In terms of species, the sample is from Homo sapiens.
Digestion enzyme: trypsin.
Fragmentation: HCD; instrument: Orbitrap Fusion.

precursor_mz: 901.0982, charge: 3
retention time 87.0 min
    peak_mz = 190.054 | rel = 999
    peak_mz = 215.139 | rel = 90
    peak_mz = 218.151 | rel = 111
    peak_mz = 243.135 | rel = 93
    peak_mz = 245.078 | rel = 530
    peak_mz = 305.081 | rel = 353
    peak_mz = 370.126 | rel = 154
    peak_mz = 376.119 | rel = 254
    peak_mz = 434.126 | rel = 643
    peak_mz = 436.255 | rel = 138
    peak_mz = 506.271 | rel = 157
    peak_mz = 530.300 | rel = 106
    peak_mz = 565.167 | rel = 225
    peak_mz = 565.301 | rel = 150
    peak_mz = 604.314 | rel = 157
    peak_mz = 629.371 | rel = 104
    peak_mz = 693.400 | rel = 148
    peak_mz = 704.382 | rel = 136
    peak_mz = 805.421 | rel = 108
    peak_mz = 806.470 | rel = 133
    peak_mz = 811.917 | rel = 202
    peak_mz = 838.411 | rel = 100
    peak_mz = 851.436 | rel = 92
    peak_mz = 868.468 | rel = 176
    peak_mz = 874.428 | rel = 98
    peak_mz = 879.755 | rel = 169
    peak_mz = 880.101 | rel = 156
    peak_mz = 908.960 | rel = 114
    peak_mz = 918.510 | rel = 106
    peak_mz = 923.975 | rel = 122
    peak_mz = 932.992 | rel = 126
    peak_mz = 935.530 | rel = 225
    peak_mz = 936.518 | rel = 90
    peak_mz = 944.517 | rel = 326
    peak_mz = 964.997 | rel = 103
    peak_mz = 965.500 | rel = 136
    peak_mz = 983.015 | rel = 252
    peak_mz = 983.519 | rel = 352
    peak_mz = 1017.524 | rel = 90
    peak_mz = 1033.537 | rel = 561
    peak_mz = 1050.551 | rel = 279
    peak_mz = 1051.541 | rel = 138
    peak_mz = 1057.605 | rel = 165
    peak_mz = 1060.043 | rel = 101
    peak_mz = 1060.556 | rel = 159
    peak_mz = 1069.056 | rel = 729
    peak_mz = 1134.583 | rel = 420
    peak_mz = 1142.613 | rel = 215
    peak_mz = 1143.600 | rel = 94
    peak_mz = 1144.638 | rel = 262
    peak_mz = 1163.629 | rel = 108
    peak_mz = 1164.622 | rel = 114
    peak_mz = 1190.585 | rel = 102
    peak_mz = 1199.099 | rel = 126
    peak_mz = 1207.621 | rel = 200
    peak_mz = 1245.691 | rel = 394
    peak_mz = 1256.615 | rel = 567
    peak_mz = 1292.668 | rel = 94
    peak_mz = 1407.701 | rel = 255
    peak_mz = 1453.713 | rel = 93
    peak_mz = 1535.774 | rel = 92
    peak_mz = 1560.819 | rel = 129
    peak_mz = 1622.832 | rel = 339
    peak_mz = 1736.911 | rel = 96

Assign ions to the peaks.
218.15 (y2 +AK), 436.26 (y4 +AF), 565.30 (y5 +E), 693.40 (y6 +K), 806.47 (y7 +L), 935.53 (y8 +E), 1050.55 (y9 +D), 1163.63 (y10 +L), 1292.67 (y11 +E), 1407.70 (y12 +D), 1535.77 (y13 +K), 1622.83 (y14 +S), 811.92 (y14++), 868.47 (y15++ +I), 983.02 (y17++ +TQ), 1033.54 (y18++ +T), 1069.06 (y19++ +A), 1134.58 (y20++ +M), 1199.10 (y21++ +E), 1256.62 (y22++ +D), 190.05 (b1 +[Acetyl]-M[Oxidation]), 305.08 (b2 +D), 434.13 (b3 +E), 565.17 (b4 +M), 918.51 (y8-NH3), 923.98 (y16-NH3++), 1060.04 (y19-H2O++), 1060.56 (y19-NH3++), 1190.59 (y21-NH3++), 370.13 (b3-CH4SO), 879.76 (p-CH4SO+++), 215.14 (EL-CO internal), 243.14 (EL internal), 245.08 (DE internal), 376.12 (DEM internal), 983.52 (y17++ isotope)

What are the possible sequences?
{"[Acetyl]-M[Oxidation]DEMATTQISKDELDELKEAFAK": 0.99}